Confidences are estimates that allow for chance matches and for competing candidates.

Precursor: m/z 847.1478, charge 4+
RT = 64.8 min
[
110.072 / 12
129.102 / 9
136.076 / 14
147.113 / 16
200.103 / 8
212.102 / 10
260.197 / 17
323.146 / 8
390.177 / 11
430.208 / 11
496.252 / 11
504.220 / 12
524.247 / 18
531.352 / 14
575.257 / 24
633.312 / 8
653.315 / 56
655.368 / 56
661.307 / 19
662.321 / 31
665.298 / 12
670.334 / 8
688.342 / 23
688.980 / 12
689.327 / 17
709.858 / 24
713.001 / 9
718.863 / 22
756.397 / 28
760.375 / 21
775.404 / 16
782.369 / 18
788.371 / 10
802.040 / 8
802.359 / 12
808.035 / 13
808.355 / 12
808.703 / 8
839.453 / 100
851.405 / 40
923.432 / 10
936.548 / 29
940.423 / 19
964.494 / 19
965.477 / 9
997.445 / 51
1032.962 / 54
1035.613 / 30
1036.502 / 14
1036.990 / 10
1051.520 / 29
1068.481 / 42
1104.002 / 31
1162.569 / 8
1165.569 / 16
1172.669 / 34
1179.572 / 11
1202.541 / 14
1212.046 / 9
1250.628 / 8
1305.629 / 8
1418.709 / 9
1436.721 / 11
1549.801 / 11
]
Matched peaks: {"390.177": "y3", "575.257": "y5", "688.342": "y6", "851.405": "y7", "964.494": "y8", "1051.520": "y9", "1179.572": "y10", "1250.628": "y11", "923.432": "y28+++", "504.220": "b4", "788.371": "b7", "430.208": "b8++", "782.369": "b14++", "940.423": "b18++", "997.445": "b20++", "665.298": "b20+++", "1032.962": "b21++", "688.980": "b21+++", "1068.481": "b22++", "1104.002": "b23++", "808.035": "b25+++", "802.359": "b15-NH3++", "1202.541": "b25-H2O++", "760.375": "a7", "200.103": "AQ internal", "323.146": "ANH internal", "110.072": "immonium H", "136.076": "immonium Y"}
Suggested sequence: RAEM(+15.99)NGLAAQGRYEGSGDGGAAAQSLYIANHAY
Probability correct: 99%
Could also be: -
PTMs: oxidation on M4 | Bond coverage: 16 of 32 | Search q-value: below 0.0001 | Source protein: Fructose-bisphosphate aldolase C (Aldoc, P05063) | Position in protein: 331-363 | Organism: Mus musculus | Precursor neutral mass: 3384.562 Da | Order taken from the database: R1-M4, G6-L7, A9-E14, G15-D18, A29-N30, H31-Y33

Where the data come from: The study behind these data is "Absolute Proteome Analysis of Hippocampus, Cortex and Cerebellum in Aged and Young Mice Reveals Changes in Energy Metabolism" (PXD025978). The sample comes from Mus musculus. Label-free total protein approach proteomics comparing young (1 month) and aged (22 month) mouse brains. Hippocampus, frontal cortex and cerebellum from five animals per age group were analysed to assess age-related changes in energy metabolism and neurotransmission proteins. Cleaved with trypsin. Instrument used: Q Exactive HF. Fragmentation used: HCD.